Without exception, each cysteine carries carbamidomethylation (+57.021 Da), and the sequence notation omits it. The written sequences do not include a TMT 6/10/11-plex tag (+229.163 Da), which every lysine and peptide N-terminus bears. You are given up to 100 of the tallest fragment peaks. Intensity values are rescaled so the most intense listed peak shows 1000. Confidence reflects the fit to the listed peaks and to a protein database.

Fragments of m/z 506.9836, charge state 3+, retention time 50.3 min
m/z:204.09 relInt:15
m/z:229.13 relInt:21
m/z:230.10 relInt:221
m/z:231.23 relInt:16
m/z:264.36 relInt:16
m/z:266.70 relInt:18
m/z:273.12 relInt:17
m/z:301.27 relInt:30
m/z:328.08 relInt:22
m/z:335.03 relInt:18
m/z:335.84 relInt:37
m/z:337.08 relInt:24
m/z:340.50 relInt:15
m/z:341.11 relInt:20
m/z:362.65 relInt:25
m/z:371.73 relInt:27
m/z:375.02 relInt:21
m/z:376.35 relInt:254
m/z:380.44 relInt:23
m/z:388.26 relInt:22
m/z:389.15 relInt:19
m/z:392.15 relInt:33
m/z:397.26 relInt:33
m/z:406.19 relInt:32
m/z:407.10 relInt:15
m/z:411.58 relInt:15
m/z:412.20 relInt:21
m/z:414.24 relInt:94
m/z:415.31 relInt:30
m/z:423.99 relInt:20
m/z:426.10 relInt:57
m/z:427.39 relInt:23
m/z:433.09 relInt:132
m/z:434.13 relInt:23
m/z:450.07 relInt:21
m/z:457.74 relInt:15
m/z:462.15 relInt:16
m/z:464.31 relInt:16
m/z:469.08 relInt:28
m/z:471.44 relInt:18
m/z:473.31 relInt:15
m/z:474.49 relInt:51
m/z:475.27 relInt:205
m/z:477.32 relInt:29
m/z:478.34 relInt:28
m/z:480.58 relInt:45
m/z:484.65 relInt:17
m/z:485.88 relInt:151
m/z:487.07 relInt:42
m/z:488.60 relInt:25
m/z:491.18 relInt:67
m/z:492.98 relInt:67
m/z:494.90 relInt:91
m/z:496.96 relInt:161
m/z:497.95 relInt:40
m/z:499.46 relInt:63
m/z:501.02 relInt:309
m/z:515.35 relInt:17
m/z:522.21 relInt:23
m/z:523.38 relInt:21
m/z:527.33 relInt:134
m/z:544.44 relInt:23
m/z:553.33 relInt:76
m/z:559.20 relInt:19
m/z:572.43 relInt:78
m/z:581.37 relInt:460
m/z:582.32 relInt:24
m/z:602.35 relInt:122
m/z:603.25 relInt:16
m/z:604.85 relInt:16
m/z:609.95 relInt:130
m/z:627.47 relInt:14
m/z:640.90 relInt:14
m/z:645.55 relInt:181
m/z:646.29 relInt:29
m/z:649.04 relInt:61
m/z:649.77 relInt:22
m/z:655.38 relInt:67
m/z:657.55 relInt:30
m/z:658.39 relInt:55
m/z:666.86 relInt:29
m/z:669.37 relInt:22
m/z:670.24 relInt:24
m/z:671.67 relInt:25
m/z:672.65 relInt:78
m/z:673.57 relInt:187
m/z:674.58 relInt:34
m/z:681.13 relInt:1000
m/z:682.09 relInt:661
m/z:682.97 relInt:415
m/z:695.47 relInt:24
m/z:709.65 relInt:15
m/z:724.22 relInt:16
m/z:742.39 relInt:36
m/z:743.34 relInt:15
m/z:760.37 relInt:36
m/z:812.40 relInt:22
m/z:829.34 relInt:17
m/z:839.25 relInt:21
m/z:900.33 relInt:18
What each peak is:
y1	376.35
b2	414.24
y6^2+	433.09
y7^2+	496.96
precursor-H2O^3+	501.02
b3	527.33
y3-NH3	602.35
y3-NH3 13C	603.25
y9^2+	609.95
b4	655.38
b5	742.39
b5 13C	743.34
Suggested sequence: ALLQSSASRK (confidence 99%)
Modified residues: only the fixed ones
Chemical formula: C60[13C]8H121N17[15N]2O19
Intensity explained: 20%
Backbone bonds with an ion: 6 of 9
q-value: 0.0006
Protein's organism: Mus musculus
Precursor neutral mass: 1517.929 Da
Stretches of unproven order: S6-R9

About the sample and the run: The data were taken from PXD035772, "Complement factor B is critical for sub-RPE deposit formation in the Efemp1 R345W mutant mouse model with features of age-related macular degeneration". Organism(s): Mus musculus. Peptides were produced with trypsin as the protease. Fragment spectra were generated by CID and measured on Orbitrap Fusion Lumos. Fragment tolerance: 0.5 m/z.